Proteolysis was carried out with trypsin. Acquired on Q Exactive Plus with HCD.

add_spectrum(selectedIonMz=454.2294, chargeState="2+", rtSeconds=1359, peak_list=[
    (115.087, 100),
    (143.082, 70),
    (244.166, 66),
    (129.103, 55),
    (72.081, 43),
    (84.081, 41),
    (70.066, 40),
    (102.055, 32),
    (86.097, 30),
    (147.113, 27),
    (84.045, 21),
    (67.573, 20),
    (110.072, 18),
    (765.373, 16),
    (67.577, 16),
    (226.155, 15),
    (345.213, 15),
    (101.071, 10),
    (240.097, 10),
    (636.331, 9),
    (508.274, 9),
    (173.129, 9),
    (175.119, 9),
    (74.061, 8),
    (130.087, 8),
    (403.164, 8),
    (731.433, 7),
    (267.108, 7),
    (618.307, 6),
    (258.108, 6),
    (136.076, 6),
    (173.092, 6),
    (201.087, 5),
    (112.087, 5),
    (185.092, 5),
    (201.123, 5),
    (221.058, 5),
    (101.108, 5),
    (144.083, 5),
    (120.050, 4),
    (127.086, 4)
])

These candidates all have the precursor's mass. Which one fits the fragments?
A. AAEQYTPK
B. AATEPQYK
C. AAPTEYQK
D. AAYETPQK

A - AAEQYTPK. Matched b and y ions by option: 7 for A, 3 for B, 3 for C and 3 for D.

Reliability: 0.99
Fragment annotation:
70.066: P immonium
74.061: T immonium
84.045: E-H2O immonium
84.081: K-NH3 immonium
101.071: Q immonium
101.108: K immonium
102.055: E immonium
115.087: a2
129.103: y1-H2O
130.087: y1-NH3
136.076: Y immonium
143.082: b2
144.083: b2 iso1
147.113: y1
173.092: internal-AE-CO
201.087: internal-AE
226.155: y2-H2O
240.097: internal-EQ-H2O
244.166: y2
258.108: internal-EQ
345.213: y3
508.274: y4
636.331: y5
765.373: y6